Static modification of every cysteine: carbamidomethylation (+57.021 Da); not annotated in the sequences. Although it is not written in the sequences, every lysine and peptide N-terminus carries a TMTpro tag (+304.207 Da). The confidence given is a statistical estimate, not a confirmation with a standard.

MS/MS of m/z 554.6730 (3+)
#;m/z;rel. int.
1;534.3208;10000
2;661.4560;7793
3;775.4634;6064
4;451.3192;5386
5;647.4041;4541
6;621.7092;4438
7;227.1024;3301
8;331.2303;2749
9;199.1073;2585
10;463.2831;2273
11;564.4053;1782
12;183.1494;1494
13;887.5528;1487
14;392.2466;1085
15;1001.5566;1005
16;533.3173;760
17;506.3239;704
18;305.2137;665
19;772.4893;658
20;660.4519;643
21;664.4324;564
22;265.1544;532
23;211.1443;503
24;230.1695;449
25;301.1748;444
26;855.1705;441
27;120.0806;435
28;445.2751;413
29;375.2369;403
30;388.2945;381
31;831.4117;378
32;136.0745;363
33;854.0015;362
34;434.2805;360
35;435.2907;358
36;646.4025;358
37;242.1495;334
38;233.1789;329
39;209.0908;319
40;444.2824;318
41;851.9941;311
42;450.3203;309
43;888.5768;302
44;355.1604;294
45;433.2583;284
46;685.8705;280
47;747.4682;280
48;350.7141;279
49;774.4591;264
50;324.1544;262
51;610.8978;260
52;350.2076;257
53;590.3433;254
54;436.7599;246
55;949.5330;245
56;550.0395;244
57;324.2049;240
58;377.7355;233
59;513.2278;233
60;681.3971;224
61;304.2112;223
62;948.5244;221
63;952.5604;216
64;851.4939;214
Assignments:
  451.3192 y1
  564.4053 y2
  661.4560 y3
  331.2303 y3++
  887.5528 y5
  444.2824 y5++
  392.2466 b1
  463.2831 b2
  534.3208 b3
  647.4041 b4
  775.4634 b5
  1001.5566 b7
  772.4893 y4-H2O
  445.2751 b2-H2O
  435.2907 a2
  506.3239 a3
  747.4682 a5
  183.1494 PI-CO internal
  199.1073 PE-CO internal
  209.0908 PE-H2O internal
  211.1443 PI internal
  227.1024 PE internal
  242.1495 LQ internal
  324.1544 PEP internal
  355.1604 QPE internal
  305.2137 cleaved tag
Possible peptides:
  SAALQPEPIK [near certain]
Mods: only the fixed ones; Molecular formula: C63[13C]14H130N14[15N]4O21; Precursor mass error: -2.2 ppm; Explained intensity: 77%; Bond coverage: 8 of 9; Source protein: Sortilin-related receptor (SORL1, Q92673); Residues: 82-91; Taxon: Homo sapiens; Neutral mass: 1660.997 Da; Residues the ladder does not order: P6-E7

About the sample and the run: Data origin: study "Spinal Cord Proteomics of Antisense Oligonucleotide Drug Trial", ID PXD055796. The sample analysed here came from Homo sapiens. Experimental condition: run type: fraction series; material: spinal cord tissue; extract: high-pH reversed-phase peptide fraction; fraction: 87. Digestion was done with trypsin. Mass spectrometer Orbitrap Astral, fragmentation HCD.